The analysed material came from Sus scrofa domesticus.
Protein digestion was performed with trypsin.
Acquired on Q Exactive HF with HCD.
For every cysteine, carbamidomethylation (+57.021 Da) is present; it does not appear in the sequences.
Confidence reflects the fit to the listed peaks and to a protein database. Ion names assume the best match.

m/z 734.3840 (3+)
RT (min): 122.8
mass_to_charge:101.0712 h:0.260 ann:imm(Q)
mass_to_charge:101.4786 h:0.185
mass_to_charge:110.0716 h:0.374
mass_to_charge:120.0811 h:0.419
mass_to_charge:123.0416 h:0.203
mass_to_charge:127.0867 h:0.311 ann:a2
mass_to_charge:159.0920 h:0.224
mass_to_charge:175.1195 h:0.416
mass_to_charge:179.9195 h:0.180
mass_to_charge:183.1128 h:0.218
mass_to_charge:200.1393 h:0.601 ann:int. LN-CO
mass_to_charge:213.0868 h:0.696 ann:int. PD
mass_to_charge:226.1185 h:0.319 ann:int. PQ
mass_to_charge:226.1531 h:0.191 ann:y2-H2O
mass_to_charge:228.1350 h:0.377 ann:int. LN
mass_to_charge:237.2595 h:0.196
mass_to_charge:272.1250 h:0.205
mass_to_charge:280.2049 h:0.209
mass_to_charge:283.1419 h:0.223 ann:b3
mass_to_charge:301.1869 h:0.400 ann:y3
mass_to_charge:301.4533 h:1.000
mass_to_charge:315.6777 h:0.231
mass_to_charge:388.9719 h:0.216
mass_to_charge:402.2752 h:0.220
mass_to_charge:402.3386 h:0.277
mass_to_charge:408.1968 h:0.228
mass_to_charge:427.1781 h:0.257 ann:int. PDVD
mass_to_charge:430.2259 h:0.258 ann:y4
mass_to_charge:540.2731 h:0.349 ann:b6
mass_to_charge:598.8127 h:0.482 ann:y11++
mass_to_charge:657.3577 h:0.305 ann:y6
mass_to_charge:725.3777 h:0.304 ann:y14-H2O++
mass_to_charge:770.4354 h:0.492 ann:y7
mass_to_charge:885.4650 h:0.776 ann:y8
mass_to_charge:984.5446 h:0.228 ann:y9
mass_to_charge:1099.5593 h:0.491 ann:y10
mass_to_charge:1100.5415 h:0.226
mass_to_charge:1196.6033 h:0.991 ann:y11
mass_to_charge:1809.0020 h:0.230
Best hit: GPQLSGPPISAPDVDLNLEGPK (confidence 0.90)
Calculated monoisotopic mass: 2200.1376 Da
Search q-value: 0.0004
Precursor neutral mass: 2200.130 Da
Residues the ladder does not order: G1-Q3, L4-G6, P7-A11, N17-L18, G20-K22